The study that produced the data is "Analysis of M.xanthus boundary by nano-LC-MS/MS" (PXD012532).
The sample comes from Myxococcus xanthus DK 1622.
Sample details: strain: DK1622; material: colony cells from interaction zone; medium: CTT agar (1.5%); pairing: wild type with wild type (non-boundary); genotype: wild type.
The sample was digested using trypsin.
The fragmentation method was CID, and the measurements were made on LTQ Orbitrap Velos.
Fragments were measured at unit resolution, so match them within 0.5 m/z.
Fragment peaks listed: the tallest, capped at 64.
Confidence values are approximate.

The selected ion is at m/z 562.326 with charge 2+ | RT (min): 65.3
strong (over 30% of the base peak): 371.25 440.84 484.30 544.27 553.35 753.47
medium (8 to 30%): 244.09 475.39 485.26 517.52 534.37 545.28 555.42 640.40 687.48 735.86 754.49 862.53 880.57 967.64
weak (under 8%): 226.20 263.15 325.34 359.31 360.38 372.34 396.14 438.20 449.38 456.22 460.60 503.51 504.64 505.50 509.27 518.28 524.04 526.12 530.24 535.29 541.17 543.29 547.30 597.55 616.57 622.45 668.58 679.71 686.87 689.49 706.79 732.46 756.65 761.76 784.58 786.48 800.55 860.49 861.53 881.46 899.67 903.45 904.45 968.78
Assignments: 371.25: y3; 484.30: y4; 555.42: y5; 668.58: y6; 880.57: y8; 440.84: y8++; 967.64: y9; 244.09: b3; 456.22: b5; 640.40: b7; 753.47: b8; 862.53: y8-H2O; 475.39: y9-H2O++; 226.20: b3-H2O; 438.20: b5-H2O; 622.45: b7-H2O; 553.35: precursor-H2O++; 372.34: y3 isotope; 485.26: y4 isotope; 754.49: b8 isotope; 881.46: y8 isotope; 968.78: y9 isotope
Peptide: GVSPDLAIPVR
Estimated confidence: 0.99
Modifications: none; Share of listed intensity explained: 64%; Bonds covered: 6 of 10; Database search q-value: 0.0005; Protein: Sodium ABC transporter, permease protein (MXAN_6826, Q1CXD0); Location: 154-164; Species: Myxococcus xanthus; Residues the ladder does not order: G1-V2, P4-D5, P9-R11